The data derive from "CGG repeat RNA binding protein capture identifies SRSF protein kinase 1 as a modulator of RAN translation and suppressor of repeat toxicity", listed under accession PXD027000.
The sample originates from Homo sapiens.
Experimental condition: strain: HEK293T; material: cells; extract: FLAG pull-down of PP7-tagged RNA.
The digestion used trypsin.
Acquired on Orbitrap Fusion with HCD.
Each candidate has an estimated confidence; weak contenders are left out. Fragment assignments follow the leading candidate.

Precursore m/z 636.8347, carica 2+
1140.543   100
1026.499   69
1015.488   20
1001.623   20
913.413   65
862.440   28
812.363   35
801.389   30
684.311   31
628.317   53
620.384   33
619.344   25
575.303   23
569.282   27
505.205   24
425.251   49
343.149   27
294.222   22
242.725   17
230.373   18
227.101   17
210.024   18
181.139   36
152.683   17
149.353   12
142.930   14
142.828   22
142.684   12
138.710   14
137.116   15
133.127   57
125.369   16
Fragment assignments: y1 (181.14); y4 (569.28); y5 (684.31); y6 (812.36); y7 (913.41); y8 (1026.50); y9 (1140.54); prec-NH3²⁺ (628.32)
Best match: K[+4.0251]NLTQDEMQR[+6.0201] (confident)
Mods: a SILAC label on K1 and a heavy SILAC label on R10
Error: +0.9 ppm
Explained intensity: 43%
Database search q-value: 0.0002
Source protein: Eukaryotic translation initiation factor 3 subunit A (EIF3A, Q14152)
Taxon: Homo sapiens
Observed mass: 1271.655 Da
Order not shown by the fragments: E7-Q9